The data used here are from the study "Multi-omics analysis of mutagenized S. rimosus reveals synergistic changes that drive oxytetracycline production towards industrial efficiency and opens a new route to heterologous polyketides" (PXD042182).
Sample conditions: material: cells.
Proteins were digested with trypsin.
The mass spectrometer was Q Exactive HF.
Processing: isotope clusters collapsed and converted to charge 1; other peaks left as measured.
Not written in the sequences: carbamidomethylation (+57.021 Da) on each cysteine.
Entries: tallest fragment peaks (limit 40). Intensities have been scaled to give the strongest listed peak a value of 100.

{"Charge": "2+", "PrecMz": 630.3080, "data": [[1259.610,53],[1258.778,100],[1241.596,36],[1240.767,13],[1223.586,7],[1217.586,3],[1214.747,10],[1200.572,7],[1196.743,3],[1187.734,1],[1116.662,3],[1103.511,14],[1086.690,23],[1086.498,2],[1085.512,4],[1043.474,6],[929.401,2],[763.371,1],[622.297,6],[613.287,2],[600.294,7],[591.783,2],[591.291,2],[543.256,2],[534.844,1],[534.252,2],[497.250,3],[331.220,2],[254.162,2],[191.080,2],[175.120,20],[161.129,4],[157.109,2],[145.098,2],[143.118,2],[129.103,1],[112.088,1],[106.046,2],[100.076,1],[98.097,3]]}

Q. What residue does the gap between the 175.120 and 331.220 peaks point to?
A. gap=156.100; residue=arginine (R); residue mass=156.101

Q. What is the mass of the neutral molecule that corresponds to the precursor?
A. That works out to 1258.601 Da: (m/z − 1.00728) × 2.

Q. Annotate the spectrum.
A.
- 112.088: R-17 immonium
- 157.109: y1-18
- 175.120: y1
- 254.162: b2
- 331.220: y2
- 497.250: b5
- 534.252: b10-18(2+)
- 543.256: b10(2+)
- 763.371: y6
- 929.401: b9
- 1085.512: b10
- 1086.498: y10-17
- 1103.511: y10
- 1259.610: precursor

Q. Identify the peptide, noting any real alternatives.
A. RPGADSESERR
Assignment confidence: 99%
Runners-up: none

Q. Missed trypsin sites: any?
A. 1 found, after R10.

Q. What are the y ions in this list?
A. y1, y2, y6 and y10.

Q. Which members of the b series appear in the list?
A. b2, b5, b9 and b10.